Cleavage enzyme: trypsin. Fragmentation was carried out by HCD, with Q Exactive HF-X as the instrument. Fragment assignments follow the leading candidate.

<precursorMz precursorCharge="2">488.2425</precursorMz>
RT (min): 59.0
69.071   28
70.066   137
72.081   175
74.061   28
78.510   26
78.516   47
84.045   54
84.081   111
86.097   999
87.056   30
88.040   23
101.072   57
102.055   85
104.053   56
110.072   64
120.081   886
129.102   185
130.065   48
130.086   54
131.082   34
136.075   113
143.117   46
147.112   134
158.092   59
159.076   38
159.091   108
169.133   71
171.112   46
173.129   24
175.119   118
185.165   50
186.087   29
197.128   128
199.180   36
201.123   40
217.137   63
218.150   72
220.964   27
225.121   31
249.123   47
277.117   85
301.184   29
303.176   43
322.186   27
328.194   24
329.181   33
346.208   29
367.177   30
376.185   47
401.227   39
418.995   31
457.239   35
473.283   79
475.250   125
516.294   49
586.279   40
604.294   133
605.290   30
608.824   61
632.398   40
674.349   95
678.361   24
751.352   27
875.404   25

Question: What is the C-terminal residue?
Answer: Lysine (K).

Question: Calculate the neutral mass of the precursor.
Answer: Subtract 1.00728 from the m/z and multiply the result by 2: 974.470 Da.

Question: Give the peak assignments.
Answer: 147.11 [y1+ +K] | 218.15 [y2+ +A] | 346.21 [y3+ +Q] | 475.25 [y4+ +E] | 604.29 [y5+ +E] | 751.35 [y6+ +F] | 376.19 [y6++] | 225.12 [b2+ +[-17.0265]-QL] | 129.10 [y1-H2O+] | 130.09 [y1-NH3+] | 201.12 [y2-NH3+] | 328.19 [y3-H2O+] | 329.18 [y3-NH3+] | 457.24 [y4-H2O+] | 586.28 [y5-H2O+] | 367.18 [y6-H2O++] | 84.05 [a1+] | 197.13 [a2+] | 249.12 [internal-FE-CO] | 277.12 [internal-FE] | 84.08 [Imm-K-NH3] | 86.10 [Imm-L/I] | 101.07 [Imm-Q] | 102.06 [Imm-E] | 120.08 [Imm-F]

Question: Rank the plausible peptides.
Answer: [-17.0265]-QLFEEQAK
How sure: 0.99
Alternative assignments: none

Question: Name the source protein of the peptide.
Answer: Lysine--tRNA ligase (KARS1, Q15046), residues 510 to 517.